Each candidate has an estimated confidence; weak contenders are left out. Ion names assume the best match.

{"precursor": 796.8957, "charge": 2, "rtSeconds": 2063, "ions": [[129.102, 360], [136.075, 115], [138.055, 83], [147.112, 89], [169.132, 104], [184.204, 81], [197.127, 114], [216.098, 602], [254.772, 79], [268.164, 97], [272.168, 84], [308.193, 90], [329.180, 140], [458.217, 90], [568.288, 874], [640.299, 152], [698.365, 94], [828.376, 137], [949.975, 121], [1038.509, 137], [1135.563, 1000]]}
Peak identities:
- b2, 216.098
- int(PPI), 308.193
- b3, 329.180
- b4, 458.217
- y10^2+, 568.288
- y5, 640.299
- y7, 828.376
- y9, 1038.509
- y10, 1135.563
Potential peptides:
* SQLEPPISTPHC(+57.02)AR - 0.90
PTMs: carbamidomethylation on C12; Formula: C67H109N21O22S; Residues the ladder does not order: S1-Q2, P6-I7, S8-T9, P10-R14

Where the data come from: organism=Nasonia vitripennis. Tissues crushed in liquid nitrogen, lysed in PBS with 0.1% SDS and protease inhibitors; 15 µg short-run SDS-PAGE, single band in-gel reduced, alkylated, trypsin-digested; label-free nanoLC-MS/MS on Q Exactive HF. Protein cleavage by trypsin. Spectrometer: Q Exactive HF.